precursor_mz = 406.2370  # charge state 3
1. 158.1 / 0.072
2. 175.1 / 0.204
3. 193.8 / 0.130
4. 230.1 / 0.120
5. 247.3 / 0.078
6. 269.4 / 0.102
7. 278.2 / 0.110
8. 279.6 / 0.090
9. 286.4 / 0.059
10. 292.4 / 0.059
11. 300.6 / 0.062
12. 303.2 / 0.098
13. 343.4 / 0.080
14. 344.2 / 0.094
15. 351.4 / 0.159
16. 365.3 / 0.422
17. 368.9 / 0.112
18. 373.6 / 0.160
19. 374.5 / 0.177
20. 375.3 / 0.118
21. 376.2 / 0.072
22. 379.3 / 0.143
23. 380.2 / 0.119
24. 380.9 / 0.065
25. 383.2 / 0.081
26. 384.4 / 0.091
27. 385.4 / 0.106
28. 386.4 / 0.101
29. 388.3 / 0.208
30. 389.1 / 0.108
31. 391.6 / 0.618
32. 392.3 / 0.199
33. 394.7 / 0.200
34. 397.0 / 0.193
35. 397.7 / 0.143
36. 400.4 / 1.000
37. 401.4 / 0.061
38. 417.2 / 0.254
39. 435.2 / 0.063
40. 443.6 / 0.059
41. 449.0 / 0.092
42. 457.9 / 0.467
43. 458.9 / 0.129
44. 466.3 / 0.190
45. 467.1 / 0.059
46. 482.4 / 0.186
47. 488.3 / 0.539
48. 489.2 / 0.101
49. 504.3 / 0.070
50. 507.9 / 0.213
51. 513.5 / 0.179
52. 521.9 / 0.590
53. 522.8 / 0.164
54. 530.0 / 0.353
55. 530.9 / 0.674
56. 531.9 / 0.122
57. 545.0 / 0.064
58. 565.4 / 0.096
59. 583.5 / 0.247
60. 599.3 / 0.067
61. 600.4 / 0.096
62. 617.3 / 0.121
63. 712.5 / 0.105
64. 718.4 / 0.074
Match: [+229.1629]-RLTEANQR
Conf.: very strong
Molecular formula: C47[13C]4H90N17[15N]O16
Monoisotopic mass: 1215.6887 Da
Precursor mass error: +0.4 ppm
Intensity explained: 37%
Bonds covered: 7 of 7
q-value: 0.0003
Protein: Gem-associated protein 5 (GEMIN5, Q8TEQ6)
Residues: 1437-1444
Protein's organism: Homo sapiens
Assignments: y1 at 175.1, y2 at 303.2, y3 at 417.2, y4 at 488.3, y5 at 617.3, y6 at 718.4, b1^2 at 193.8, b3 at 600.4, b4^2 at 365.3, b6^2 at 457.9, b7^2 at 521.9, y1-17 at 158.1, y5-18 at 599.3, precursor-18^3 at 400.4, y4 iso1 at 489.2

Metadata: Organism: Homo sapiens. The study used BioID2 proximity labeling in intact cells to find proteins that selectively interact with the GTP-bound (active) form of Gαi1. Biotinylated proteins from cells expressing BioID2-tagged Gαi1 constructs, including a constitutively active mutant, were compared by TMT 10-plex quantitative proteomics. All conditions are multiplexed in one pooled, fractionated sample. enzyme=trypsin. Acquired on Orbitrap Fusion with CID. MS2 resolution: low (0.5 m/z tolerance).